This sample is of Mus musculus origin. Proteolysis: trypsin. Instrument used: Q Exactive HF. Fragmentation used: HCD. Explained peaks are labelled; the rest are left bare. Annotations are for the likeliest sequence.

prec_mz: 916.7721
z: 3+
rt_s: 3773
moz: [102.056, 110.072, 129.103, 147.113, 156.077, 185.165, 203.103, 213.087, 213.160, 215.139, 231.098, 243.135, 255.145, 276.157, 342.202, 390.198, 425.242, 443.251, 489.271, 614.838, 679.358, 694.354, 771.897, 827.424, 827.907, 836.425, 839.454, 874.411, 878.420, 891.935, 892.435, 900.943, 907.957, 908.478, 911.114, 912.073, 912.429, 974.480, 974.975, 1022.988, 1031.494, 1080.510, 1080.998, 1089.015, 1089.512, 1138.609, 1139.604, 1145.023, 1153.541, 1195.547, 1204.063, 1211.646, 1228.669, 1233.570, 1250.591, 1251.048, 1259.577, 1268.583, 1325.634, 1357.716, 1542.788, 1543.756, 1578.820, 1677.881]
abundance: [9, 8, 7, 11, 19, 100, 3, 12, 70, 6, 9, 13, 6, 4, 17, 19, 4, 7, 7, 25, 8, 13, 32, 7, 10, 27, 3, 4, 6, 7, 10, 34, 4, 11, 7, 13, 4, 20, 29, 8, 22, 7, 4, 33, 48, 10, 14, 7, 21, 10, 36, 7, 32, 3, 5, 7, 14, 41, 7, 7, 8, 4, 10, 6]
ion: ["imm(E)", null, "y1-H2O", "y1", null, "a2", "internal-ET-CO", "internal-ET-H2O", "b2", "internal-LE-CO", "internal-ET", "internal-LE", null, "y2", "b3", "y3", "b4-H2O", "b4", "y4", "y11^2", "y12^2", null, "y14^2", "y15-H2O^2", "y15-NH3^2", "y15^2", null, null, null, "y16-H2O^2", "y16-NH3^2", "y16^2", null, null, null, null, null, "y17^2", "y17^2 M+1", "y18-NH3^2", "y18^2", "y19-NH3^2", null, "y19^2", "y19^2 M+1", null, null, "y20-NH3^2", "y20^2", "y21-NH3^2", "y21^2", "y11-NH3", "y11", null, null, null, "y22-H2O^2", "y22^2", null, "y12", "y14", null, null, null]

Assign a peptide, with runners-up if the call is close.
#1 VLETEN(deam)NFEEGQEPSATRNLVNEK [fairly confident, 90%]
#2 VLETENN(deam)FEEGQEPSATRNLVNEK [doubtful, 10%]
The peaks do not settle the modification site.

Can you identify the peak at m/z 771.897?
The signal at m/z 771.897 corresponds to y14^2, namely the last 14 residues (GQEPSATRNLVNEK), charge 2+.

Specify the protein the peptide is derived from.
Microtubule-actin cross-linking factor 1, isoforms 1/2/3/4 (Macf1, Q9QXZ0), residues 3911 to 3934.

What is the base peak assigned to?
m/z 185.165 is due to a2, that is, the first 2 residues (VL), charge 1+, minus CO.